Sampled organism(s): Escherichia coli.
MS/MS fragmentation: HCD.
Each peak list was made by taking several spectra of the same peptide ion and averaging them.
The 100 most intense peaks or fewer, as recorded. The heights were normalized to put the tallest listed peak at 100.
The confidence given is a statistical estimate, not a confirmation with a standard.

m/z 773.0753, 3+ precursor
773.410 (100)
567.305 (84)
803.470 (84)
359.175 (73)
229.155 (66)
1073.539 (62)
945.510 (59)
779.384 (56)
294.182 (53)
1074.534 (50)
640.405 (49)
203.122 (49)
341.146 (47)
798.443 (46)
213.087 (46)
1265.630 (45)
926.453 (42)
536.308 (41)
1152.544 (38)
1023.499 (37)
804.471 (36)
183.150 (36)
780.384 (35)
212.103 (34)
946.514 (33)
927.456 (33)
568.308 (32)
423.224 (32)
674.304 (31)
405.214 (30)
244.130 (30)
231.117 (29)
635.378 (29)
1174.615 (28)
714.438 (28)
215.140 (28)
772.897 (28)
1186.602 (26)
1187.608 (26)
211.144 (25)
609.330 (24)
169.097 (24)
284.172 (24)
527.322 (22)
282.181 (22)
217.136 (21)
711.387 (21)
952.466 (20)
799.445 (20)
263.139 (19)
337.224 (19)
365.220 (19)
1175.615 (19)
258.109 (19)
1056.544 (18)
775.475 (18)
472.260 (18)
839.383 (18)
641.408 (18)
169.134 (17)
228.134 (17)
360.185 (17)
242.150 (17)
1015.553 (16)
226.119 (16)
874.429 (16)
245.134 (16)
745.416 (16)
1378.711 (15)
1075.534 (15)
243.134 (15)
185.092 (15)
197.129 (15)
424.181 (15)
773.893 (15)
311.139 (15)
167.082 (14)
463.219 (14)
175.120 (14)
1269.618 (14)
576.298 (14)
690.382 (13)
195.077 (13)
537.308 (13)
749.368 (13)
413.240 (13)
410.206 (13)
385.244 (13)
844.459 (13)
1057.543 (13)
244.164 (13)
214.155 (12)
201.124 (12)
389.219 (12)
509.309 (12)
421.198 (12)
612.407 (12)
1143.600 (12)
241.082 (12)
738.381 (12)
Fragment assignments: 803.470 b(7), 945.510 y(7), 294.182 y(2), 640.405 b(6), 341.146 internal PDQ, 798.443 y(6), 536.308 y(4), 804.471 b(7) iso1, 946.514 y(7) iso1, 423.224 y(3), 405.214 y(3)-H2O, 635.378 y(5), 1174.615 y(9), 211.144 b(2)-NH3, 527.322 b(5), 799.445 y(6) iso1, 1175.615 y(9) iso1, 1056.544 y(8)-NH3, 775.475 a(7), 641.408 b(6) iso1, 1015.553 b(9), 463.219 internal ADIY, 537.308 y(4) iso1, 749.368 y(12)-NH3²⁺, 413.240 internal IADI, 410.206 internal FYV, 1057.543 y(8)-NH3 iso1, 509.309 b(5)-H2O, 612.407 a(6), 1143.600 b(10)
Ranking:
- KVIADIYPDQTQFYVIEFK (99%)
Mods: none; Share of listed intensity explained: 31%; Backbone bonds with an ion: 11 of 18; Stretches of unproven order: K1-D5, P8-D9, T11-Q12, F18-K19